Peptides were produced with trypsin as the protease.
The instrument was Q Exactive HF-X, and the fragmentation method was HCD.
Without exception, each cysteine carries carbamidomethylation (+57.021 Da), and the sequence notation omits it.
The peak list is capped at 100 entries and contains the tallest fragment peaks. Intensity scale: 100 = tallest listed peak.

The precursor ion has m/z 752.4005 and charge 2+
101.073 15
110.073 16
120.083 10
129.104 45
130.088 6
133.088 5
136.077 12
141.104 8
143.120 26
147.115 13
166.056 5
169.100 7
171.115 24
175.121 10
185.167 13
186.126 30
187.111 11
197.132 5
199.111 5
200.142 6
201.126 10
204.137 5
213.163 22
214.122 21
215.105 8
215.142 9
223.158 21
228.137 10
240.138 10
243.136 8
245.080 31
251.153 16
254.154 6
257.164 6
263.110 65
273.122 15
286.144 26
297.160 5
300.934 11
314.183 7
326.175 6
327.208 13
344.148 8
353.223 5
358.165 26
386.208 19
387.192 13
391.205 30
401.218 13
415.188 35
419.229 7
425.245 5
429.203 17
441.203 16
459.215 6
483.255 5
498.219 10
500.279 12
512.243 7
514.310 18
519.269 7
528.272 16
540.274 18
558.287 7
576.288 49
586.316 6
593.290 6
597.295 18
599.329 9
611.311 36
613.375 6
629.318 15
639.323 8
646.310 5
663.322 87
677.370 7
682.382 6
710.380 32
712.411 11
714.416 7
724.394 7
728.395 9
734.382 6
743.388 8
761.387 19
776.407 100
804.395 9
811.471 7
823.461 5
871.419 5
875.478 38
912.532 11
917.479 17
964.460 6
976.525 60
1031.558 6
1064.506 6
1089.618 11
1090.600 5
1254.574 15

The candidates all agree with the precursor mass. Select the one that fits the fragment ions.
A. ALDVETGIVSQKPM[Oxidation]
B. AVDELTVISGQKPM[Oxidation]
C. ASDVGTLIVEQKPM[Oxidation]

B = AVDELTVISGQKPM[Oxidation].

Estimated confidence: very strong, 99%
Explained peaks: {"y7": 776.407, "y6": 663.322, "y2": 263.110, "y9": 976.525, "y5": 576.288, "y8": 875.478, "b6-H2O": 611.311, "b4": 415.188, "b7-H2O": 710.380, "DE internal": 245.080, "y3": 391.205, "a2": 143.120, "b3": 286.144, "DEL internal": 358.165, "b2": 171.115, "VI internal": 213.163, "ISGQ internal": 386.208, "b5": 528.272, "b6": 629.318, "SGQ internal": 273.122, "imm. Q": 101.073, "y3-CH4SO": 327.208, "a4": 387.192, "SGQK internal": 401.218, "VI-CO internal": 185.167, "a5": 500.279, "y7-CH4SO": 712.411, "y10": 1089.618, "y9-CH4SO": 912.532, "VD-CO internal": 187.111, "TV internal": 201.126, "b7": 728.395, "LT internal": 215.142, "EL internal": 243.136, "VDE internal": 344.148, "precursor-H2O++": 743.388, "VD internal": 215.105, "y4": 519.269, "QK internal": 257.164, "DELT internal": 459.215, "y2-CH4SO": 199.111, "b8-H2O": 823.461, "LT-H2O internal": 197.132, "y1": 166.056}